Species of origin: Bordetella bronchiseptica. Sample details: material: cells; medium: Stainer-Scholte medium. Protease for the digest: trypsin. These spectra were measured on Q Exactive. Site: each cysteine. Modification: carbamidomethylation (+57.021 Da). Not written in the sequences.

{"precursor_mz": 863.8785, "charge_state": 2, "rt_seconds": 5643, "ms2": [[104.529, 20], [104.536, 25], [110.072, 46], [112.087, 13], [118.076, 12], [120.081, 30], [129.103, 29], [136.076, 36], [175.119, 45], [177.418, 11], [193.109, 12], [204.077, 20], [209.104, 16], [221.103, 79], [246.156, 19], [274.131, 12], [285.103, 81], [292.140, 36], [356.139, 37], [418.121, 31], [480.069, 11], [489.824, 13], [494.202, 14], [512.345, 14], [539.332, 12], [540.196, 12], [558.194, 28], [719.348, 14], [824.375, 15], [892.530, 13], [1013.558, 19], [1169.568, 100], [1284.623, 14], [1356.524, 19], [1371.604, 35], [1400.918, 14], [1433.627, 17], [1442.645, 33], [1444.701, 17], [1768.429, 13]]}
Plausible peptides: {"M(+15.99)HASDPFSETYAQAR": "90%"}
Modified residues: oxidation on M1
Protein match: PF10994 family protein (L490_0927, A0ABR4RGU2)
Assignments: 175.119 y(1), 246.156 y(2), 1169.568 y(10), 1371.604 y(12), 1442.645 y(13), 285.103 b(2), 356.139 b(3), 558.194 b(5), 221.103 b(2)-CH4SO, 292.140 b(3)-CH4SO, 494.202 b(5)-CH4SO, 540.196 b(5)-H2O, 209.104 int(HA), 110.072 Imm-H, 112.087 Imm-R-NH3, 120.081 Imm-F, 136.076 Imm-Y